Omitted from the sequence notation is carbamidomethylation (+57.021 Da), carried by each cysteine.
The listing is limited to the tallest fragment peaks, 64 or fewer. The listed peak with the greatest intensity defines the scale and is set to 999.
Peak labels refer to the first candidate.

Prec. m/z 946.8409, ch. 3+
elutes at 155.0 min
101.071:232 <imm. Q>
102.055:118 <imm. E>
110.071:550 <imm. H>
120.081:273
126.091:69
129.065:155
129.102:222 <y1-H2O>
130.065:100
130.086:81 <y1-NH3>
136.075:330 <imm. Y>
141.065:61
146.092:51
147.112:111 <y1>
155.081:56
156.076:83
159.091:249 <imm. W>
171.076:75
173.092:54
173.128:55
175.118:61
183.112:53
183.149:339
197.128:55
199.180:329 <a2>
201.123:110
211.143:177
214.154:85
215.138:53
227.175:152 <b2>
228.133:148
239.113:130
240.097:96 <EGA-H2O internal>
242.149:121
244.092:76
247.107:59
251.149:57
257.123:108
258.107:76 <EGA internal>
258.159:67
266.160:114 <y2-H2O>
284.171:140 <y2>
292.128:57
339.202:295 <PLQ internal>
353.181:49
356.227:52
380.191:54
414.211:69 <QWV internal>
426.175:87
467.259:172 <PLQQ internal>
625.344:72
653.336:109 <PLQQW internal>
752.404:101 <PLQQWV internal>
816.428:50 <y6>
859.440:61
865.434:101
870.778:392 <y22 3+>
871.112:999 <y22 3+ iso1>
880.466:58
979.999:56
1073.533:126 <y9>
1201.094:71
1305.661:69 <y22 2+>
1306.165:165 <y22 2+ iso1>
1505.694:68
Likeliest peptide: LIPLQQWVQLISTNEGAEYQQLHK selected as M+2
Confidence in the match: very low
Runners-up: LIPLQQWVQLISTN[+0.9840]EGAEYQQLHK selected as M+1 [very low]
Neutral mass: 2837.501 Da (M+2 peak)

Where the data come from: Organism of origin: Brugia malayi. Experimental condition: material: microfilariae; time: microfilariae; treatment: PNGase F deglycosylation in 18O water; extract: total tryptic peptides (no enrichment). The digest was prepared with trypsin. These are HCD spectra acquired on Q Exactive.